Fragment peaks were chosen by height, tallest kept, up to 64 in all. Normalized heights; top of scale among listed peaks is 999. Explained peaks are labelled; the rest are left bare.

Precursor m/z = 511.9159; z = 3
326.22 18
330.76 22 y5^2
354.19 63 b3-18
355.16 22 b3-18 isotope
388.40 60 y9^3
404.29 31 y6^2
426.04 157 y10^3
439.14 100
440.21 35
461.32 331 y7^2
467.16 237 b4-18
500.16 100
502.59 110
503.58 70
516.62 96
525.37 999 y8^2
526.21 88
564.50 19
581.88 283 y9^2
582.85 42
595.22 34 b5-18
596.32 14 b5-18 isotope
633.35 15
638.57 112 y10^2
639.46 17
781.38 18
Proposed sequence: EELIQNM[Oxidation]DRVDR
Match confidence: very high
Modified residues: oxidation on M7
Elemental formula: C61H104N20O24S
Precursor error: +0.4 ppm
Matched intensity: 76%
Bonds covered: 6 of 11
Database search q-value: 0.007
Protein's organism: Homo sapiens
Order taken from the database: D8-R12

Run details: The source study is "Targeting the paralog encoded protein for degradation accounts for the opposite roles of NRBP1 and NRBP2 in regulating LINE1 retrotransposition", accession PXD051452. Sample species: Homo sapiens. Sample details: strain: MCF-7; material: cells; extract: immunoprecipitate, in-gel trypsin digest. The proteins were cleaved with trypsin. Fragment masses are of low resolution, good to about 0.5 m/z.